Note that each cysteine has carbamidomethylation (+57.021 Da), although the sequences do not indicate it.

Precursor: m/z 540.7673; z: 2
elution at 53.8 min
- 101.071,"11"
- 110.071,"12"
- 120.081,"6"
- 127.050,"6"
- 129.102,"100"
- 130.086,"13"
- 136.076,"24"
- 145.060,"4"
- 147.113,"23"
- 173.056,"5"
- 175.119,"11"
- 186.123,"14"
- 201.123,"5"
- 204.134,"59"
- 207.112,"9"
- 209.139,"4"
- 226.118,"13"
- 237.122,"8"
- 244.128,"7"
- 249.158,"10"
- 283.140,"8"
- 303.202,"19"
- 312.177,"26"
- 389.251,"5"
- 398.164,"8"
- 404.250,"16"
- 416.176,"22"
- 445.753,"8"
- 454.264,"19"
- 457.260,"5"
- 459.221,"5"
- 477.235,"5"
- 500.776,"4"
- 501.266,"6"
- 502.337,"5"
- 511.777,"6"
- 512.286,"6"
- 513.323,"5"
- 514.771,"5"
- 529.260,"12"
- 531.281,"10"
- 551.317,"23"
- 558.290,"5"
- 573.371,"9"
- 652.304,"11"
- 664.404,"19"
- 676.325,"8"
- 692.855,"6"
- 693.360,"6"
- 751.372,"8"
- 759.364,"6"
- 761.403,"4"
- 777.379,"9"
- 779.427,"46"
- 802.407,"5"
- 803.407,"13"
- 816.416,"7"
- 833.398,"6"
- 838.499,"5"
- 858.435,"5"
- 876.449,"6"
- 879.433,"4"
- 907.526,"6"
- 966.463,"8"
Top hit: SDGTM(ox)ALITR
Confidence in the match: about even, 45%
Also possible: SDGTM(ox)ALLTR - about even, 45%
Leucine and isoleucine cannot be told apart here.
Peaks accounted for (first sequence):
- 101.071,"11" = unassigned
- 110.071,"12" = unassigned
- 120.081,"6" = unassigned
- 127.050,"6" = unassigned
- 129.102,"100" = unassigned
- 130.086,"13" = unassigned
- 136.076,"24" = unassigned
- 145.060,"4" = unassigned
- 147.113,"23" = unassigned
- 173.056,"5" = unassigned
- 175.119,"11" = y1
- 186.123,"14" = unassigned
- 201.123,"5" = unassigned
- 204.134,"59" = unassigned
- 207.112,"9" = unassigned
- 209.139,"4" = unassigned
- 226.118,"13" = unassigned
- 237.122,"8" = unassigned
- 244.128,"7" = unassigned
- 249.158,"10" = unassigned
- 283.140,"8" = unassigned
- 303.202,"19" = unassigned
- 312.177,"26" = unassigned
- 389.251,"5" = y3
- 398.164,"8" = unassigned
- 404.250,"16" = unassigned
- 416.176,"22" = unassigned
- 445.753,"8" = unassigned
- 454.264,"19" = unassigned
- 457.260,"5" = unassigned
- 459.221,"5" = unassigned
- 477.235,"5" = unassigned
- 500.776,"4" = unassigned
- 501.266,"6" = unassigned
- 502.337,"5" = y4
- 511.777,"6" = unassigned
- 512.286,"6" = unassigned
- 513.323,"5" = unassigned
- 514.771,"5" = unassigned
- 529.260,"12" = unassigned
- 531.281,"10" = unassigned
- 551.317,"23" = unassigned
- 558.290,"5" = unassigned
- 573.371,"9" = y5
- 652.304,"11" = unassigned
- 664.404,"19" = unassigned
- 676.325,"8" = unassigned
- 692.855,"6" = unassigned
- 693.360,"6" = unassigned
- 751.372,"8" = unassigned
- 759.364,"6" = unassigned
- 761.403,"4" = unassigned
- 777.379,"9" = unassigned
- 779.427,"46" = unassigned
- 802.407,"5" = unassigned
- 803.407,"13" = unassigned
- 816.416,"7" = unassigned
- 833.398,"6" = unassigned
- 838.499,"5" = unassigned
- 858.435,"5" = unassigned
- 876.449,"6" = unassigned
- 879.433,"4" = unassigned
- 907.526,"6" = unassigned
- 966.463,"8" = unassigned
Probable co-eluting peptide: GDKDIFTVGK, charge 2, m/z 540.29; its peaks: y1 147.113, b2 173.056, y2 204.134, y3 303.202, y4 404.250, b4 416.176, b5 529.260, y5 551.317, y6 664.404, b7 777.379, y7 779.427, b8 876.449, y8 907.526

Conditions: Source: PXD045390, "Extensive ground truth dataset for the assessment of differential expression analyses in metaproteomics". Proteins were subjected to digestion with trypsin. The measurements used Orbitrap Exploris 480 as the mass spectrometer and HCD for fragmentation.